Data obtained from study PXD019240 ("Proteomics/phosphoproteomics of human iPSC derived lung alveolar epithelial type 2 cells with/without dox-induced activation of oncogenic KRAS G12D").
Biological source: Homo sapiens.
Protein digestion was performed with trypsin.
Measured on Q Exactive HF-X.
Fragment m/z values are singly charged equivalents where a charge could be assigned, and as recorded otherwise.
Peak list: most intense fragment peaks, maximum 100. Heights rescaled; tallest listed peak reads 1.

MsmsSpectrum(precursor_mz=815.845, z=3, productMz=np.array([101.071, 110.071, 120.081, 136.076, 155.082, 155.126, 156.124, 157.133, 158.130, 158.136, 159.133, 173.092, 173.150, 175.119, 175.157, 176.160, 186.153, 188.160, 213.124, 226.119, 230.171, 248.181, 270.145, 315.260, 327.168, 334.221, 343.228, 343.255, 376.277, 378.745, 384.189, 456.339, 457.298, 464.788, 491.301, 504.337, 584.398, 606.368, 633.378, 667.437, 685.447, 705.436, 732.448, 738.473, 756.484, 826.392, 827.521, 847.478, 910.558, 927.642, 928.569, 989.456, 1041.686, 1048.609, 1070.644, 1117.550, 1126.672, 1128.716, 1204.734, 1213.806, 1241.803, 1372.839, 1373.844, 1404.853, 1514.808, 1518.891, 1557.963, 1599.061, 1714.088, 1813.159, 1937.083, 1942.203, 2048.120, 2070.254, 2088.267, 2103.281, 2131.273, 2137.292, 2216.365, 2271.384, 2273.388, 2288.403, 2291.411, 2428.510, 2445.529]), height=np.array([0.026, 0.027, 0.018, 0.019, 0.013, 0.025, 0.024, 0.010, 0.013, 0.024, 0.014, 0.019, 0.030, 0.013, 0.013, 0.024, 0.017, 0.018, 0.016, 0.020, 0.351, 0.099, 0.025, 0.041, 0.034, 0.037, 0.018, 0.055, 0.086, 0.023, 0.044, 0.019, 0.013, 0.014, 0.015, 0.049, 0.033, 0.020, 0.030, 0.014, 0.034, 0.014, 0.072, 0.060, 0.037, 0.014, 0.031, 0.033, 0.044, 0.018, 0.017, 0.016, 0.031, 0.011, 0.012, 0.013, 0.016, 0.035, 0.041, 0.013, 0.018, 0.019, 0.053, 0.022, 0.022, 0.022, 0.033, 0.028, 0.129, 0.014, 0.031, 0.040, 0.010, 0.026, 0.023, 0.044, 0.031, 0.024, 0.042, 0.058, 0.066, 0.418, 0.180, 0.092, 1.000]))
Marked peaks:
ion	m/z
y1 +K[TMT6plex]	376.277
y2 +Q	504.337
y3 +E	633.378
y4 +V	732.448
y5 +D	847.478
y6 +K[TMT6plex]	1204.734
y8 +SI	1404.853
y9 +N	1518.891
y12 +NK[TMT6plex]L	2103.281
b1 +[TMT6plex]-I	343.255
b2 +N	457.298
b4 +K[TMT6plex]L	927.642
b5 +N	1041.686
b6 +S	1128.716
b7 +I	1241.803
b8 +K[TMT6plex]	1599.061
b9 +D	1714.088
b10 +V	1813.159
b11 +E	1942.203
b12 +Q	2070.254
a1	315.260
a7	1213.806
precursor	2445.529
immonium Q	101.071
intact tag	230.171
Suggested sequence: [TMT6plex]-INK[TMT6plex]LNSIK[TMT6plex]DVEQK[TMT6plex]
Assignment confidence: almost certain
Modifications: a TMT 6/10/11-plex tag on the N-terminus, a TMT 6/10/11-plex tag on K3, a TMT 6/10/11-plex tag on K8 and a TMT 6/10/11-plex tag on K13 | Calculated mass: 2444.5138 Da | Backbone bonds with an ion: 11 of 12 | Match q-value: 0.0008 | Species: Homo sapiens | Stretches of unproven order: K3-L4